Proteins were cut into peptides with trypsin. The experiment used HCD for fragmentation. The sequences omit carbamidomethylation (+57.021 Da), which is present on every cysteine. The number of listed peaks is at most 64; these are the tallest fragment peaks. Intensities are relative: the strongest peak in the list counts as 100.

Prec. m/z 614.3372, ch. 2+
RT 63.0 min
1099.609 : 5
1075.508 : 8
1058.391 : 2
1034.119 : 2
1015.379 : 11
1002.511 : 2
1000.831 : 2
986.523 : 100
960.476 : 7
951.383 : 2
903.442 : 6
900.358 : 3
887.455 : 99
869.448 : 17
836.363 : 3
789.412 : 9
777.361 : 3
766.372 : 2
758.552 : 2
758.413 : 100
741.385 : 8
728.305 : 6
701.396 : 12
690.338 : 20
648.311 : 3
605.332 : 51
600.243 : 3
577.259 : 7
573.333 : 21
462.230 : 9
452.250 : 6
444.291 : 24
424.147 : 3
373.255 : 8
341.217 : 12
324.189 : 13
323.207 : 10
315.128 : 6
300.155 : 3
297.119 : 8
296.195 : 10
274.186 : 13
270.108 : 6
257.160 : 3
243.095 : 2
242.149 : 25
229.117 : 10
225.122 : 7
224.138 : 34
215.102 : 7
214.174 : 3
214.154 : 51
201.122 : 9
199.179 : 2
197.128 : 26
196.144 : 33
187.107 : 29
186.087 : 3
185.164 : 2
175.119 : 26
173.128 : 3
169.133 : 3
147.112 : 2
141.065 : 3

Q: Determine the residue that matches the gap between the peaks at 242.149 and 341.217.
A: The spacing of 99.068 matches valine (V), whose residue mass is 99.068.

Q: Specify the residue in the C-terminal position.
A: Residue: arginine (R).

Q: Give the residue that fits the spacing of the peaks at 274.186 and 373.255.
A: They sit 99.069 apart, and that matches valine (V) (residue mass 99.068).

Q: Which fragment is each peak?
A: 175.119 y1, 274.186 y2, 373.255 y3, 444.291 y4, 573.333 y5, 701.396 y6, 758.413 y7, 887.455 y8, 986.523 y9, 1099.609 y10, 242.149 b2, 341.217 b3, 257.160 y2-17, 741.385 y7-17, 869.448 y8-18, 224.138 b2-18, 225.122 b2-17, 323.207 b3-18, 324.189 b3-17, 452.250 b4-18, 766.372 b7-18, 214.154 a2, 605.332 parent-18^2+, 186.087 int(GQ), 201.122 int(VE-28), 229.117 int(VE), 297.119 int(EGQ-18), 300.155 int(EAV), 315.128 int(EGQ)

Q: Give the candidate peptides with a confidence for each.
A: QLVEGQEAVVR (prob. 99%)
Looks chimeric with: GPDGNVLDASER (2+, m/z 615.29): 270.108 b3, 462.230 y4, 577.259 y5, 690.338 y6, 789.412 y7, 960.476 y9